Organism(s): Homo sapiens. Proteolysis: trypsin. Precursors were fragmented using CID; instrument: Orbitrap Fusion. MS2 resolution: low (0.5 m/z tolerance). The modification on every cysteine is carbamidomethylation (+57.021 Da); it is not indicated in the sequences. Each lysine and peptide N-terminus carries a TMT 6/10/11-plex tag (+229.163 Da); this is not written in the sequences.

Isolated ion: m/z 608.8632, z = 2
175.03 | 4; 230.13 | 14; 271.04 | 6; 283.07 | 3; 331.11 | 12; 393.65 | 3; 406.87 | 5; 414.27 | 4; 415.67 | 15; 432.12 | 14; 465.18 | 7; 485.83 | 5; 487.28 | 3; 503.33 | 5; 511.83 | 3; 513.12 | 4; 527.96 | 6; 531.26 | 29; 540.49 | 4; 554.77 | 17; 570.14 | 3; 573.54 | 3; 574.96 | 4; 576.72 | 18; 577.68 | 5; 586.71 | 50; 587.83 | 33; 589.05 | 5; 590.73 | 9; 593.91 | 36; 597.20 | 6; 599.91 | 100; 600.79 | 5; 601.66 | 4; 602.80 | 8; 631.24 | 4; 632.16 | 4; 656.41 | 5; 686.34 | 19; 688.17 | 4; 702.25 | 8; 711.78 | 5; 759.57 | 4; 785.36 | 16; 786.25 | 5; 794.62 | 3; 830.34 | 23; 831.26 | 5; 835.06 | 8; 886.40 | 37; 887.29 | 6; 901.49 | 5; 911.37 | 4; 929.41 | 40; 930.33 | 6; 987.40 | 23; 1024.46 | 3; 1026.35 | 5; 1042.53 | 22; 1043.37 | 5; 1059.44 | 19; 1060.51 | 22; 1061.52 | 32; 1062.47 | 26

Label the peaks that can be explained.
y1 = 175.03, y6 = 686.34, y7 = 785.36, y8 = 886.40, b1 = 331.11, b2 = 432.12, b3 = 531.26, b5 = 702.25, b6 = 830.34, b7 = 929.41, b8 = 1042.53, y2-17 = 271.04, b2-18 = 414.27, b7-18 = 911.37, b8-18 = 1024.46, a3 = 503.33, p-18^2 = 599.91, y7 13C = 786.25, b6 13C = 831.26, y8 13C = 887.29, b7 13C = 930.33, b8 13C = 1043.37

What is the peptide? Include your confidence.
TTVGNQVIR - 0.99

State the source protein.
Isoform 2 of Dynamin-3 (DNM3, Q9UQ16-2), residues 510 to 518 (shared; other genes: 1).

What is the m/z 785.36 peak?
For m/z 785.36, the assignment is y7: the last 7 residues (VGNQVIR), charge 1+.

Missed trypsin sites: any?
No missed sites.

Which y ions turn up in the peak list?
y1, y6, y7 and y8.